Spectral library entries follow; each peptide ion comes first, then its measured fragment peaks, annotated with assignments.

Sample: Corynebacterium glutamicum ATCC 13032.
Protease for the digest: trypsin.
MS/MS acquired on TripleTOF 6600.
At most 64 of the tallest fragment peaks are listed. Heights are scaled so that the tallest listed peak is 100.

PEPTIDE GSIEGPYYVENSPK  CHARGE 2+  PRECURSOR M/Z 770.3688
BEGIN PEAKS
127.0699		26
129.1043		33
136.0752		46 <Y immonium>
151.0537		35
155.0847		47
173.1243		35
212.1379		27
226.1622		47
230.1484		33 <a3>
233.1332		86
240.1406		100
243.1331		27
244.1654		74 <y2>
245.1320		38
261.1223		54
305.1280		20
313.1395		21
318.1454		58 <int(GPY)>
331.1955		47 <y3>
401.1810		68
424.1837		58 <int(PYY)>
425.1962		17
428.2090		20 <y4-NH3>
429.1815		32
445.2460		39 <y4>
446.2373		34
448.1841		21
453.2079		21
456.1913		27
473.2387		21
483.2197		35
556.6812		19
571.3234		27
574.2807		72 <y5>
663.2839		19
673.3455		97 <y6>
707.3668		25
716.6862		25
811.3358		24
818.4105		13 <y7-H2O>
819.3898		10 <y7-NH3>
836.4344		19
837.4207		32
939.3832		27
999.5060		13
1000.4819		10
1079.5619		21
1096.5394		48 <y9>
1136.5154		13 <y10-NH3>
1153.5750		44 <y10>
1282.6232		13
END PEAKS
Confidence: 99%

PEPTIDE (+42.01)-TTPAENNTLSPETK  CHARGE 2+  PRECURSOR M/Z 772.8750
BEGIN PEAKS
102.0563		6 <E immonium>
126.0560		5
129.1024		20 <y1-H2O>
130.0876		13 <y1-NH3>
141.1029		39 <int(PA-CO)>
147.1128		13 <y1>
157.0991		6 <int(SP-CO)>
169.0981		39 <int(PA)>
171.1122		6 <int(TP-CO)>
181.1000		8
185.0926		11 <int(SP)>
199.1080		21 <int(TP)>
201.0931		8
209.0912		8
212.1400		6
213.1130		6
216.0988		7 <int(NT)>
227.1040		41 <b2-H2O>
229.0939		7 <int(NN)>
230.1510		22 <y2-H2O>
236.1404		7
248.1606		79 <y2>
252.1351		6
270.1478		10
278.1525		12
284.1476		5
296.1225		6 <int(SPE-H2O)>
298.1407		29 <int(PAE)>
306.1454		9
312.1350		6
314.1359		9 <int(SPE)>
315.1482		6
324.1556		6 <b3-H2O>
328.1512		16 <int(PET)>
330.1434		7 <int(NNT)>
359.1925		18 <y3-H2O>
377.1930		16
395.1727		6
397.1704		6
399.1868		6 <int(TPAE)>
412.1832		17 <int(PAEN)>
423.1659		6
424.1444		5
438.2386		9
442.1692		5
456.2462		15 <y4-H2O>
474.2553		100 <y4>
492.1940		5
506.2260		6
509.2060		9
513.2290		5
526.2283		9 <int(PAENN)>
543.2766		9 <y5-H2O>
561.2879		44 <y5>
592.2417		9
609.2615		10
610.2557		12
627.2784		7 <int(PAENNT)>
674.3781		10 <y6>
775.4256		9 <y7>
889.4596		5 <y8>
1003.5106		10 <y9>
1132.5496		7 <y10>
1203.5887		9 <y11>
END PEAKS
Confidence: 99%

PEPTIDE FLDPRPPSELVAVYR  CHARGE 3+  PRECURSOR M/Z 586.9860
BEGIN PEAKS
102.0563		6 <E immonium>
103.0512		6
104.0531		8
120.0808		100 <F immonium>
129.0930		18
130.0886		9
136.0773		9 <Y immonium>
154.0631		5
157.1131		6
171.0897		9
175.1214		19 <y1>
183.1444		7
185.1029		9
189.0994		7
195.1148		17 <int(PP)>
201.1227		10
206.0942		8
217.0822		14 <int(SE)>
233.1634		30 <a2>
237.1355		6
240.1138		9
254.1642		18 <int(PR)>
255.1476		8
258.1353		7
261.1630		9 <b2>
263.1497		7
321.1555		15 <y2-NH3>
327.1543		11
508.2908		16 <y4>
514.7864		6
524.2623		6
543.3226		6
545.3105		7
607.3720		9 <y5>
617.3087		5
623.3496		16
636.3425		6
637.3690		5
659.3891		7
664.3503		21 <int(PRPPSE)>
666.3559		6
696.3553		5
720.4420		6 <y6>
767.4180		6
769.4204		6
785.4445		7
849.4893		8 <y7>
872.5691		6
913.5339		14
920.5264		7
936.5114		10 <y8>
943.5581		8
947.5385		6
1033.5812		15 <y9>
1039.5372		6 <b9>
1052.5719		5
1054.5297		8
1055.4969		7
1112.6093		7 <y10-H2O>
1130.6156		82 <y10>
1130.6283		13
1181.6418		7
1189.6591		5
1383.7843		50 <y12>
END PEAKS
Confidence: 99%